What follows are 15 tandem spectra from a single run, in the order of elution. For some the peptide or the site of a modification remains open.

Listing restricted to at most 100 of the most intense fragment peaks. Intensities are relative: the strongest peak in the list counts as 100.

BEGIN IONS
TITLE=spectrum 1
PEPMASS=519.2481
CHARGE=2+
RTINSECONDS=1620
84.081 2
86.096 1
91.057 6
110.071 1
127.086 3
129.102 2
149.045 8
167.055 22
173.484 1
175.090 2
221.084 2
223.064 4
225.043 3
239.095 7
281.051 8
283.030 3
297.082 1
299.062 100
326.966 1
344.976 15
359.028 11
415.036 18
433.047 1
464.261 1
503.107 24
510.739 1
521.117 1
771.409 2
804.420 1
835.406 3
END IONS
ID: AMGTM[+15.9949]NRQL
Confidence: 35%
Peak labels:
835.406  y(7)
175.090  a(2)
771.409  y(7)-64
86.096  L/I immonium
510.739  p-17^2

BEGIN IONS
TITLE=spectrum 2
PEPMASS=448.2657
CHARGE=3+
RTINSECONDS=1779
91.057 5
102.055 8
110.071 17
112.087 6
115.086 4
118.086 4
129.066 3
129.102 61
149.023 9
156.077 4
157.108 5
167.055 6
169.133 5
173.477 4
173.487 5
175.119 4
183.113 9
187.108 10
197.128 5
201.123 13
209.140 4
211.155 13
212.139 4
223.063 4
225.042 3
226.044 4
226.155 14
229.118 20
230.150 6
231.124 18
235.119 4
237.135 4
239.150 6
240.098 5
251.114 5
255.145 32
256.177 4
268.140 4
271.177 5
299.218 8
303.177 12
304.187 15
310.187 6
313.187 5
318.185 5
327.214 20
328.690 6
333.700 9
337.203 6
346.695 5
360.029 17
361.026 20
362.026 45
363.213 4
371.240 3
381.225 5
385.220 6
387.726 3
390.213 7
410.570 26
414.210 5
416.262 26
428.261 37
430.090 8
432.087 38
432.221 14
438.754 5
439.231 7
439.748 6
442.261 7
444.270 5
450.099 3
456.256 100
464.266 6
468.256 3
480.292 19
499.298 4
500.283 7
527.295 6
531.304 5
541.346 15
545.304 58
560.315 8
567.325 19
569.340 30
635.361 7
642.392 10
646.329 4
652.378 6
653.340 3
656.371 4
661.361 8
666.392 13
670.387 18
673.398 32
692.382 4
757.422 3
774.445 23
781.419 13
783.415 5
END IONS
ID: RVAEITKEQRL
Confidence: 98%
Monoisotopic mass: 1341.7728 Da
Matched intensity: 40%
Protein: DISP complex protein LRCH3 (LRCH3, Q96II8)
Peak labels:
456.256  b(4)
545.304  y(4)
428.261  a(4)
673.398  y(5)
569.340  b(5)
416.262  y(3)
774.445  y(6)
327.214  b(3)
670.387  b(6)
541.346  a(5)
642.392  a(6)
102.055  E immonium
299.218  a(3)
439.231  b(4)-17
442.261  p-18^3
239.150  b(2)-17
527.295  y(4)-18
464.266  b(8)^2
337.203  y(5)^2
310.187  b(3)-17
652.378  b(6)-18
328.690  y(5)-17^2
112.087  R-17 immonium
414.210  internal EQR
444.270  y(7)^2
271.177  y(2)-17
656.371  y(5)-17
256.177  b(2)
387.726  y(6)^2
757.422  y(6)-17

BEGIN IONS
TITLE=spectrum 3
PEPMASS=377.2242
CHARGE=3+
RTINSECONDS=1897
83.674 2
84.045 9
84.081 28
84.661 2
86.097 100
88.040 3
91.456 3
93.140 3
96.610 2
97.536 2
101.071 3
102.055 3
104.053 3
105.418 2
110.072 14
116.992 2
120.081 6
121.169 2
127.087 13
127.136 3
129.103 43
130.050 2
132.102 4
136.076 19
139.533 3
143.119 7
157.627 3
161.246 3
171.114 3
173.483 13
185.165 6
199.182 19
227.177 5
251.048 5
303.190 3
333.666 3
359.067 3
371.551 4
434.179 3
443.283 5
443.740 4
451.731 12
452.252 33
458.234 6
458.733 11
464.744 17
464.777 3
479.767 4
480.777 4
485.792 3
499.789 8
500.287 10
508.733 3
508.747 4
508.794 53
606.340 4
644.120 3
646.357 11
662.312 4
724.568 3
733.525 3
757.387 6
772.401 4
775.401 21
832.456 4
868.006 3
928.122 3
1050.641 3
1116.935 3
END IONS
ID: not identified

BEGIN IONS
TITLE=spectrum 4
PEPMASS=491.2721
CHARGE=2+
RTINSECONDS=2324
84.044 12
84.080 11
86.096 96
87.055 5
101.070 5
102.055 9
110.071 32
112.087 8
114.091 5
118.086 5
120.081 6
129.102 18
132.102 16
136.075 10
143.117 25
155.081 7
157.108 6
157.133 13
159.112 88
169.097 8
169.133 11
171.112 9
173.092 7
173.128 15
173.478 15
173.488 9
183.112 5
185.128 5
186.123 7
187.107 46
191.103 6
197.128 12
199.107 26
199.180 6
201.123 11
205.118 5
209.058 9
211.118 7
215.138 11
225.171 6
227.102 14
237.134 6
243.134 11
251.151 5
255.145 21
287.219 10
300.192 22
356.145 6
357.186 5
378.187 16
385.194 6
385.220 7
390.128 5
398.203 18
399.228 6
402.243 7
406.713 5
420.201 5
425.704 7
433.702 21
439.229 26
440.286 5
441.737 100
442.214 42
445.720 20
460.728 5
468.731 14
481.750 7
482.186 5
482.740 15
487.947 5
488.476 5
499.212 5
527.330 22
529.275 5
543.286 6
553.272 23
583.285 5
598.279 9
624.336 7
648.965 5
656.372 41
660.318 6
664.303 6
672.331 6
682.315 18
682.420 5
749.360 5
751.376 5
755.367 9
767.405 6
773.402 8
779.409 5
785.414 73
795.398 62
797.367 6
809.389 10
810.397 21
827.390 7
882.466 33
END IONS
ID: VPEEARPAL
Confidence: 98%
Monoisotopic mass: 980.5291 Da
Matched intensity: 33%
Protein: DDB1- and CUL4-associated factor 15 (DCAF15, Q66K64)
Peak labels:
441.737  y(8)^2
86.096  L/I immonium
785.414  y(7)
656.372  y(6)
882.466  y(8)
527.330  y(5)
300.192  y(3)
132.102  y(1)
84.044  E-18 immonium
197.128  b(2)
169.133  a(2)
102.055  E immonium
112.087  R-17 immonium
767.405  y(7)-18
356.145  internal PEE
779.409  b(7)
583.285  internal PEEAR
185.128  y(2)-18
357.186  internal EAR
114.091  y(1)-18
Likely interfering peptide: SVLENPSHV/2 at m/z 491.25, with y(1) 118.086, b(2) 187.107, y(2) 255.145, y(4) 439.229, y(5) 553.272, y(6) 682.315, y(7) 795.398

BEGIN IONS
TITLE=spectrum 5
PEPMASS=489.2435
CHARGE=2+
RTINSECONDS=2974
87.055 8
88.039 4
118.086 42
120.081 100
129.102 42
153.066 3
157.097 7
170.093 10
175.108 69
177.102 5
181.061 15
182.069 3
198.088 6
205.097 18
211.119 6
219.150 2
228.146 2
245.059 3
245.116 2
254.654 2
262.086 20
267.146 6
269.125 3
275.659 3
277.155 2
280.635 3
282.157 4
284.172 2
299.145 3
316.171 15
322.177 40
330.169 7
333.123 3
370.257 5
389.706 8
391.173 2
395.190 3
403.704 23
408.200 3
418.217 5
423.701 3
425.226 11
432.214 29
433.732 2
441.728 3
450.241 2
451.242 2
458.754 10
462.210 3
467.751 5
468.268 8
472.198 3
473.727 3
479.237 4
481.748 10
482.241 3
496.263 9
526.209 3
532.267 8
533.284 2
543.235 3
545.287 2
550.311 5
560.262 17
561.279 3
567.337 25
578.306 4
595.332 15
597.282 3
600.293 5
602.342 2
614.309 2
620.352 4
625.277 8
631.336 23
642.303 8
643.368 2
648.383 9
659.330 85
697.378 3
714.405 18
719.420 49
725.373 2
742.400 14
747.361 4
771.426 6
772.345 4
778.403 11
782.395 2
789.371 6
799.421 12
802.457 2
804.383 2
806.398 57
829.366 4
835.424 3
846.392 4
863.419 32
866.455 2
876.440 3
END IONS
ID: no reliable match

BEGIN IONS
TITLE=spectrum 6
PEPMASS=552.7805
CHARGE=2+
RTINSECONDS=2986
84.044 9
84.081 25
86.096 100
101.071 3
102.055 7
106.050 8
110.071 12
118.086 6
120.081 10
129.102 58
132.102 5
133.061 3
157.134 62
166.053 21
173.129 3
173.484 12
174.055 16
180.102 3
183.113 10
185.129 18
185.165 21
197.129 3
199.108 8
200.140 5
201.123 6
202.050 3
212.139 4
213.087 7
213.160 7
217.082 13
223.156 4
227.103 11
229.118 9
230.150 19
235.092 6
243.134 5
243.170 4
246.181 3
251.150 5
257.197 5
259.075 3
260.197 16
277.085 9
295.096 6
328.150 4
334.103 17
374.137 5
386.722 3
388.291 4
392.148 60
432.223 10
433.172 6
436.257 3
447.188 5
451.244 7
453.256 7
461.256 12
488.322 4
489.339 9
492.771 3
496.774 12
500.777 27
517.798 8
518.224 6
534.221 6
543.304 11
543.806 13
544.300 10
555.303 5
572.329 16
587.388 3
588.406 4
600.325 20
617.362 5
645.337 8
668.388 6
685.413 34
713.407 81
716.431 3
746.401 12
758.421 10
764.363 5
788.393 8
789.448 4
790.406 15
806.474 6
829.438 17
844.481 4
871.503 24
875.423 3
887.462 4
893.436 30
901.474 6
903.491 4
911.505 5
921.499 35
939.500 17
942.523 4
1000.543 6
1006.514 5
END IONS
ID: RPAQFLPEM[+15.9949]
Confidence: 90%
Monoisotopic mass: 1103.5434 Da
Matched intensity: 36%
Protein: Leucine-rich repeat-containing protein 41 (LRRC41, Q15345)
Peak labels:
86.096  L/I immonium
713.407  b(6)
392.148  y(3)
921.499  b(8)-18
685.413  a(6)
166.053  y(1)
600.325  b(5)
939.500  b(8)
572.329  a(5)
120.081  F immonium
84.044  E-18 immonium
277.085  y(2)-18
453.256  b(4)
102.055  E immonium
295.096  y(2)
911.505  a(8)
374.137  y(3)-18
328.150  y(3)-64
101.071  Q immonium

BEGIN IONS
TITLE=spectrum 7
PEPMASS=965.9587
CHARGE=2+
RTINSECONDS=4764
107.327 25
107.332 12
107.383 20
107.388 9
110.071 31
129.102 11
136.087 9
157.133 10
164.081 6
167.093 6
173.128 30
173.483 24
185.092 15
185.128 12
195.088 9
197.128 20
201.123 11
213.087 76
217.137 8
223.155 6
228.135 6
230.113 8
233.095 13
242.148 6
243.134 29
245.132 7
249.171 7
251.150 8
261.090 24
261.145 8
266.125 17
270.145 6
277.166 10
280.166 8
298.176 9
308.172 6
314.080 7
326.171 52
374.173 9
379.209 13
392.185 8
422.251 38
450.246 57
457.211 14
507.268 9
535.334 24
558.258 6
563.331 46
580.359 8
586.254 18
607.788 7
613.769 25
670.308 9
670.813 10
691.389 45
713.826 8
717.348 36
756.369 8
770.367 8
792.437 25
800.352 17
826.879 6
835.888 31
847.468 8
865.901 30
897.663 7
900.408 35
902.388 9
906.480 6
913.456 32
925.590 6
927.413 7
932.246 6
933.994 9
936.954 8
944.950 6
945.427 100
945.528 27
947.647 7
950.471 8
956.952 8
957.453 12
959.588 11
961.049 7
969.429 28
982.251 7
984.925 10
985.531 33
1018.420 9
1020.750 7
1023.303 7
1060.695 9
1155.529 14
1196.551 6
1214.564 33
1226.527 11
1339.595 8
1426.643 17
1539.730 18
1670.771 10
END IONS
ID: no reliable match

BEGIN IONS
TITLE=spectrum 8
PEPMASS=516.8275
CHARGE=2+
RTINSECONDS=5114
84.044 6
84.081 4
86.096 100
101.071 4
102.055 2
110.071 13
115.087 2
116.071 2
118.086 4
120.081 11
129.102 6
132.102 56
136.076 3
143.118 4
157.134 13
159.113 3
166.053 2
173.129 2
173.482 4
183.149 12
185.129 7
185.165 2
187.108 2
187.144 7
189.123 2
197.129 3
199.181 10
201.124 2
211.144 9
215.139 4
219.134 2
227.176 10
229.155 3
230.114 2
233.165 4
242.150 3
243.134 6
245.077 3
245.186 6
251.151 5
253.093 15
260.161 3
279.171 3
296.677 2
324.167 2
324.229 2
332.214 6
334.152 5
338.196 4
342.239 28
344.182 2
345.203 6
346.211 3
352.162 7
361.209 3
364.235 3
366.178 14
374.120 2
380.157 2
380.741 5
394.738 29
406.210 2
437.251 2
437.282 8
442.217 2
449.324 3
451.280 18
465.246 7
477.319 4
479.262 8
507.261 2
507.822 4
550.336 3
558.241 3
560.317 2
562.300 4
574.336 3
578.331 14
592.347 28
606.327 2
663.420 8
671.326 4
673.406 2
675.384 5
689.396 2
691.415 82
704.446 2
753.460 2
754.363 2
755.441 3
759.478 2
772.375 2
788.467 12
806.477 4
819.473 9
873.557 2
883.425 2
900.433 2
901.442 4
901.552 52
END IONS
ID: ILIHDVPLL
Confidence: 90%
Monoisotopic mass: 1031.6379 Da
Matched intensity: 71%
Protein: Inhibitor of nuclear factor kappa-B kinase subunit alpha (CHUK, O15111)
Peak labels:
86.096  L/I immonium
691.415  b(6)
132.102  y(1)
901.552  b(8)
394.738  b(7)^2
592.347  b(5)
342.239  y(3)
451.280  b(8)^2
253.093  internal HD
366.178  internal IHD
110.071  H immonium
788.467  b(7)
183.149  internal PL-28
199.181  a(2)
227.176  b(2)
211.144  internal PL
663.420  a(6)
479.262  internal LIHD
352.162  internal HDV
465.246  internal IHDV
245.186  y(2)
251.151  internal IH
675.384  y(6)-18
477.319  b(4)
806.477  y(7)
338.196  y(6)-18^2
507.822  p-18^2
197.129  internal VP
574.336  b(5)-18
364.235  internal LIH
346.211  b(6)^2
449.324  a(4)
673.406  b(6)-18
873.557  a(8)
324.229  y(3)-18
296.677  b(5)^2
Likely interfering peptide: ALEDELTQL/2 at m/z 516.27, with b(2) 185.129, y(2) 260.161, y(3) 361.209, b(5) 558.241, b(6) 671.326, b(7) 772.375, b(8) 900.433

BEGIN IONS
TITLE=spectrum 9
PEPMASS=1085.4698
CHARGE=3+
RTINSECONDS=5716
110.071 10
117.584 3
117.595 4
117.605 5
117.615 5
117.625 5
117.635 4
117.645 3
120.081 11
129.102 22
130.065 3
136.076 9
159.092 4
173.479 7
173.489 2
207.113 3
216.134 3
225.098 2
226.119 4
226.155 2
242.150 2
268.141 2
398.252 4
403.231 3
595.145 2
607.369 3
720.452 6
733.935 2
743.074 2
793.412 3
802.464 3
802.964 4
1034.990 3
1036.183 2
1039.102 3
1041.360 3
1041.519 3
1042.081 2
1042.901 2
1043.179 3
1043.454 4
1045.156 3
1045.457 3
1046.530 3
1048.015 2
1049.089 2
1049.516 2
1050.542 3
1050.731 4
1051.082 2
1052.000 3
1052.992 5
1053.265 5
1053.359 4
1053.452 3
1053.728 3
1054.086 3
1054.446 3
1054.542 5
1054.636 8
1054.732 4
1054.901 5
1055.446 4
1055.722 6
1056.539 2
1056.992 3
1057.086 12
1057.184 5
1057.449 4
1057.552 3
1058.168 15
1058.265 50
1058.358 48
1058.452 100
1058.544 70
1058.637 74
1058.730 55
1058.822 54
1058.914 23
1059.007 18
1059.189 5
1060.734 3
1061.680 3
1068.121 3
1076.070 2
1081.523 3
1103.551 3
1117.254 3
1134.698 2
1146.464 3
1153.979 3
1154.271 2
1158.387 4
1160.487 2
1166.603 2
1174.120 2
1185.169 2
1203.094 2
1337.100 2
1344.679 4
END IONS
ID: unknown

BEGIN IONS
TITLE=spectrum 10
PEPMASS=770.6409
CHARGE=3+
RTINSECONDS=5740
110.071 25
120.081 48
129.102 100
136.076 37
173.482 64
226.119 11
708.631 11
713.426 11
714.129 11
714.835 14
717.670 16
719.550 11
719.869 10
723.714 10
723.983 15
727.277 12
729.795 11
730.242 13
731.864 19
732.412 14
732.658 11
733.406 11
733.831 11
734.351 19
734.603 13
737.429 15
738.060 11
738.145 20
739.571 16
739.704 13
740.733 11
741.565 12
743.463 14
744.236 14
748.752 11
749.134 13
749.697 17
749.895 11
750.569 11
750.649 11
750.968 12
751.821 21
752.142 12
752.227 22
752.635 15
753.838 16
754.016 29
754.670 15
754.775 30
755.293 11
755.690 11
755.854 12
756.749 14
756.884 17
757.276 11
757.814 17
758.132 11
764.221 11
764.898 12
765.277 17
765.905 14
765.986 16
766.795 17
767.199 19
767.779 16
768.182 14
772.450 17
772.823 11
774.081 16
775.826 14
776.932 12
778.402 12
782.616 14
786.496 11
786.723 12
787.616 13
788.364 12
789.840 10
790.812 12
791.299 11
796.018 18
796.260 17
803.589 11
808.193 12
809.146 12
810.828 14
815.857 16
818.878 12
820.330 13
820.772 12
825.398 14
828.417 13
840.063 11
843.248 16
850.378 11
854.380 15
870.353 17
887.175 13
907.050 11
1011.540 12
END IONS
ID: unknown

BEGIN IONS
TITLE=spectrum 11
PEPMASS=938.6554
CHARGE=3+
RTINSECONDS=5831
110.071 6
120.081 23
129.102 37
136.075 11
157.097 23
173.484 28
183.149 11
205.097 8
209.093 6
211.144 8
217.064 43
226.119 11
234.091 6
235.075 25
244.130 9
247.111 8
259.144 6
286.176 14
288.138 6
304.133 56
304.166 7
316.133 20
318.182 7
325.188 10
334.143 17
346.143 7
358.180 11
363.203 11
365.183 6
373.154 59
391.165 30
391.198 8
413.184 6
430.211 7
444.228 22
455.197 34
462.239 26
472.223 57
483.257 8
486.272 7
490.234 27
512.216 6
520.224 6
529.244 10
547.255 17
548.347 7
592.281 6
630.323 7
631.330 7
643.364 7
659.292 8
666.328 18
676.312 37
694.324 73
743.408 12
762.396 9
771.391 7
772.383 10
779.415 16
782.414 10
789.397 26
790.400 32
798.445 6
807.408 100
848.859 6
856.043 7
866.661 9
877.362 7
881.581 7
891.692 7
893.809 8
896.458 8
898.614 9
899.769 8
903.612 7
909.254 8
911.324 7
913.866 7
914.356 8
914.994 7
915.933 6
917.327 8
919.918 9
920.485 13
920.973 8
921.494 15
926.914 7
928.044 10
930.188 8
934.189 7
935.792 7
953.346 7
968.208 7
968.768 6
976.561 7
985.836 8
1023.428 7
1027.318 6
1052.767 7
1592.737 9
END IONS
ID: unidentified

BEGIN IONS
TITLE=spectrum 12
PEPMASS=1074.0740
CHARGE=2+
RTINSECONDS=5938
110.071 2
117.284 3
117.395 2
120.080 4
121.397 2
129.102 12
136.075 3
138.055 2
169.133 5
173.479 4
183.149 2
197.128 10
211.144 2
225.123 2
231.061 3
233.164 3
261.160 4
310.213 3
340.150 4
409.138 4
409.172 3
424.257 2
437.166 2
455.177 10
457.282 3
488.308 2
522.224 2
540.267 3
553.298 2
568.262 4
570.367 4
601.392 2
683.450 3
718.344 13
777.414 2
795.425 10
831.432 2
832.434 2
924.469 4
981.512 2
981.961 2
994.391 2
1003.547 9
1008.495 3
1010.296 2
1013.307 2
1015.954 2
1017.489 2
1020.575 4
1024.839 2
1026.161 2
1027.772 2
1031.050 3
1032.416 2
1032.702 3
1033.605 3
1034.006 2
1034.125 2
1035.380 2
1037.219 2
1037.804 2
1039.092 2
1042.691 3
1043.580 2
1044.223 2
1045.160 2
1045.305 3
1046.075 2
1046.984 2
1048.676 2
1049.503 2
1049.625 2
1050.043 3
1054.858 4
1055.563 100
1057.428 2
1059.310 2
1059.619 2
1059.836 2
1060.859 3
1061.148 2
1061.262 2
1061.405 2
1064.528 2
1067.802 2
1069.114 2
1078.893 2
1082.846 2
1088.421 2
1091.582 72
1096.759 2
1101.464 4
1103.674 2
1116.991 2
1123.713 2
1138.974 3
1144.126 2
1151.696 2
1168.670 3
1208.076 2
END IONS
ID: not identified

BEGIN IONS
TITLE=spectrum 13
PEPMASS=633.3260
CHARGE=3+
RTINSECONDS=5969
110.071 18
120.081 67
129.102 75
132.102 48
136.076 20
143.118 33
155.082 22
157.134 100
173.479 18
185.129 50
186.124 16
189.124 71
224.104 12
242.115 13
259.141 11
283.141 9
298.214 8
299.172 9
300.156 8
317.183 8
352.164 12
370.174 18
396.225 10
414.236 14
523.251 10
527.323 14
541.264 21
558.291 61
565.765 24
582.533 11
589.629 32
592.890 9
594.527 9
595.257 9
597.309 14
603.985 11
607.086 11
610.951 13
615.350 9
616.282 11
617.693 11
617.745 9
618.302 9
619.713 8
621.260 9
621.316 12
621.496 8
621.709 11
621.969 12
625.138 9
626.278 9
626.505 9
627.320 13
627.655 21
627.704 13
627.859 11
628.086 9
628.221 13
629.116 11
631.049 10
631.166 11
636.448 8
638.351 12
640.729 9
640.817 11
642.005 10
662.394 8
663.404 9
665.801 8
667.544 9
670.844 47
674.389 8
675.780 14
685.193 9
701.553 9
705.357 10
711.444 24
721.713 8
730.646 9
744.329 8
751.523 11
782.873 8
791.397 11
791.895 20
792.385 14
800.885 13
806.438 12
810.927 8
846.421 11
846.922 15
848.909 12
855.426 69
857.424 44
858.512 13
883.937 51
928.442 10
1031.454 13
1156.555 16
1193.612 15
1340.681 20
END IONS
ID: unidentified

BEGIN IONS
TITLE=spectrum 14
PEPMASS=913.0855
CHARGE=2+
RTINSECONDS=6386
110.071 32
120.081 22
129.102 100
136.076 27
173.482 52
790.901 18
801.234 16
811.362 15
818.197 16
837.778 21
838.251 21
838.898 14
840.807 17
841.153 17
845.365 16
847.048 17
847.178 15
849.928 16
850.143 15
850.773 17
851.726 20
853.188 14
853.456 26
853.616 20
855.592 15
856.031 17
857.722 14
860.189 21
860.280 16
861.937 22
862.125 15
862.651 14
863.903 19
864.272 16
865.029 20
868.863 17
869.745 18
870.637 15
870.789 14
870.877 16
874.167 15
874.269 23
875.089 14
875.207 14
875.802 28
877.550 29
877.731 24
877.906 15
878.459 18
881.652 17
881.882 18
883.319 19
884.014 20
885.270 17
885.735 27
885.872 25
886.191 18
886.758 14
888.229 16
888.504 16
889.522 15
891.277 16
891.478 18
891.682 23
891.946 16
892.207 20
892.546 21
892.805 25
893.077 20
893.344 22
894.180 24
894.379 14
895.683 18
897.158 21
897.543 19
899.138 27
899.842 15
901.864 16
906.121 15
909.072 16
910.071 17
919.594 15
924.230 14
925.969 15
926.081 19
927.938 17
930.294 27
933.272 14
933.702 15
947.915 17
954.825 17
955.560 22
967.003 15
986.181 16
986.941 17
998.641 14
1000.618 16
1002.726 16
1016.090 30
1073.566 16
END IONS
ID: not identified

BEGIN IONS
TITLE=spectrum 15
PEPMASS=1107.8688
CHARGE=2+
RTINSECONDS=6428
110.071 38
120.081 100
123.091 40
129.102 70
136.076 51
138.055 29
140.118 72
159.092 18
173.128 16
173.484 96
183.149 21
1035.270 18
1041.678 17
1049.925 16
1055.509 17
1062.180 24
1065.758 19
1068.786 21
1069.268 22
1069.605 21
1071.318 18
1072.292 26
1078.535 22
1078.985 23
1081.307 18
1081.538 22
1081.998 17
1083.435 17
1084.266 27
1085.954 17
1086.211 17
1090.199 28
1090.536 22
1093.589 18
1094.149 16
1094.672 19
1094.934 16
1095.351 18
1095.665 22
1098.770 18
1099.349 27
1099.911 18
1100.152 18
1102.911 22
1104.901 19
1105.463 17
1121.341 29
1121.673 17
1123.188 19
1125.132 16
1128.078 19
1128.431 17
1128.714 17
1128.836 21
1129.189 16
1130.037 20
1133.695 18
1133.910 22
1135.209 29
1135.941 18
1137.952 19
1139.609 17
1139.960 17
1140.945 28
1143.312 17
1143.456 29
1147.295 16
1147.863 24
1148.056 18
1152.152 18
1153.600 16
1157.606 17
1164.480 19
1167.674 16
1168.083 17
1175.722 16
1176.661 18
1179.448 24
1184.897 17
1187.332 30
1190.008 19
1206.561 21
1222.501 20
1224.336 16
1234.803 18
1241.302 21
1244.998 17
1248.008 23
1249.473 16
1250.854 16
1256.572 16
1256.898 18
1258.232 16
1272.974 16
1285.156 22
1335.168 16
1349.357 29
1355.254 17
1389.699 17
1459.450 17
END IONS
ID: no reliable match

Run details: The material is from Homo sapiens. The study characterises the HLA class I immunopeptidome of an Ewing sarcoma cell line expressing HLA-A*02:01 to find presented epitopes of the tumour-associated antigen LOXHD1. Cells were analysed before and after interferon gamma exposure, and the eluted peptides were fractionated into pools before LC-MS. Digestion: none; peptides measured without protease treatment. Fragmentation was carried out by HCD, with Orbitrap Fusion as the instrument.